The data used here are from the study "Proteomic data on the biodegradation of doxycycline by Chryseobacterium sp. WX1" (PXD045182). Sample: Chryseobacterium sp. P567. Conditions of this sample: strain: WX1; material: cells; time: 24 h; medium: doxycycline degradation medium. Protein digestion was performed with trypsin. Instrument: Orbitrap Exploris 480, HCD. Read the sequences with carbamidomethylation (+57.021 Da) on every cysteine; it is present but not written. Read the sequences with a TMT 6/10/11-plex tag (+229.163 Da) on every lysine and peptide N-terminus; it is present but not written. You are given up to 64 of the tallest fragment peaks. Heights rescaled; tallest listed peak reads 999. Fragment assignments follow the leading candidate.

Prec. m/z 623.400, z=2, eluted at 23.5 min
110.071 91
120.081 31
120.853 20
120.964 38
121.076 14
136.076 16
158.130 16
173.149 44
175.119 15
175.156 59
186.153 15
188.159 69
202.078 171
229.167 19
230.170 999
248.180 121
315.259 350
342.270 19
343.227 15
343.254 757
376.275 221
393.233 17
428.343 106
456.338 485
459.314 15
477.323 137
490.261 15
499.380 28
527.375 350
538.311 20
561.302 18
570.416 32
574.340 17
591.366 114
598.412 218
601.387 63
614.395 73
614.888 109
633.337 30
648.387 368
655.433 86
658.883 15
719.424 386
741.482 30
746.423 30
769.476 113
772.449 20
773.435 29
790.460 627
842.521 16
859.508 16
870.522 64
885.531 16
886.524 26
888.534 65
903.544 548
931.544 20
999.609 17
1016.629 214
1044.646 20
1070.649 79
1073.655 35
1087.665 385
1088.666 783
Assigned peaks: 376.275 [y1] | 477.323 [y2] | 591.366 [y3] | 648.387 [y4] | 719.424 [y5] | 790.460 [y6] | 903.544 [y7] | 343.254 [b1] | 456.338 [b2] | 527.375 [b3] | 598.412 [b4] | 655.433 [b5] | 769.476 [b6] | 870.522 [b7] | 459.314 [y2-H2O] | 574.340 [y3-NH3] | 772.449 [y6-H2O] | 773.435 [y6-NH3] | 885.531 [y7-H2O] | 886.524 [y7-NH3] | 315.259 [a1] | 428.343 [a2] | 499.380 [a3] | 570.416 [a4] | 741.482 [a6] | 614.395 [precursor-H2O²⁺] | 614.888 [precursor-NH3²⁺] | 230.170 [tag ion]
Call: LIAAGNTK 99%
PTMs: only the fixed ones
Elemental formula: C50[13C]8H102N12[15N]2O15
Calculated monoisotopic mass: 1244.7858 Da
Neutral mass: 1244.785 Da
Order not shown by the fragments: none